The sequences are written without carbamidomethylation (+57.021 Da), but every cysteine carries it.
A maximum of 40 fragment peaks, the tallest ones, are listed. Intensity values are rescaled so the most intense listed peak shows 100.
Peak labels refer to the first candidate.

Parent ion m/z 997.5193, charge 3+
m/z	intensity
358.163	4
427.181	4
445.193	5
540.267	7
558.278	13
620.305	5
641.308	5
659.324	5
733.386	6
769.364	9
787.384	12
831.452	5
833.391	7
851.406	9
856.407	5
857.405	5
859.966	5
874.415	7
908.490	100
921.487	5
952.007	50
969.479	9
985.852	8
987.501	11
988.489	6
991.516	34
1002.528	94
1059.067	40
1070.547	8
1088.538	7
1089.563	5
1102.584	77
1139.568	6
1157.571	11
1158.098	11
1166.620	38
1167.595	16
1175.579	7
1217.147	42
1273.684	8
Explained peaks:
ion	m/z
y12²⁺	620.31
y14²⁺ +LL	733.39
y16²⁺ +PV	831.45
y17²⁺ +G	859.97
y18²⁺ +P	908.49
y19²⁺ +S	952.01
y20²⁺ +T	1002.53
y21²⁺ +L	1059.07
y22²⁺ +S	1102.58
y23²⁺ +Q	1166.62
y24²⁺ +T	1217.15
y25²⁺ +L	1273.68
y27³⁺ +ES	921.49
b3 +LDE	358.16
b4 +S	445.19
b5 +L	558.28
b6 +T	659.32
b7 +Q	787.38
b8 +S	874.42
b9 +L	987.50
b10 +T	1088.54
b11 +S	1175.58
y23-NH3²⁺	1158.10
b4-H2O	427.18
b5-H2O	540.27
b6-H2O	641.31
b7-H2O	769.36
b8-H2O	856.41
b9-H2O	969.48
b10-H2O	1070.55
b11-H2O	1157.57
precursor-H2O³⁺	991.52
b8-H2O iso1	857.41
Match: LDESLTQSLTSPGPVLLHPSPSTTQAASR
ID confidence: 90%
Chemical formula: C128H212N36O46
Precursor mass error: +0.1 ppm
Matched intensity: 92%
Bonds covered: 14 of 28
Precursor neutral mass: 2989.536 Da

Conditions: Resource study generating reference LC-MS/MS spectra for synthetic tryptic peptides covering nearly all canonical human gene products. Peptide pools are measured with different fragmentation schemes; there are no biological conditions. Spectra were acquired by HCD fragmentation. Material: synthetic peptides.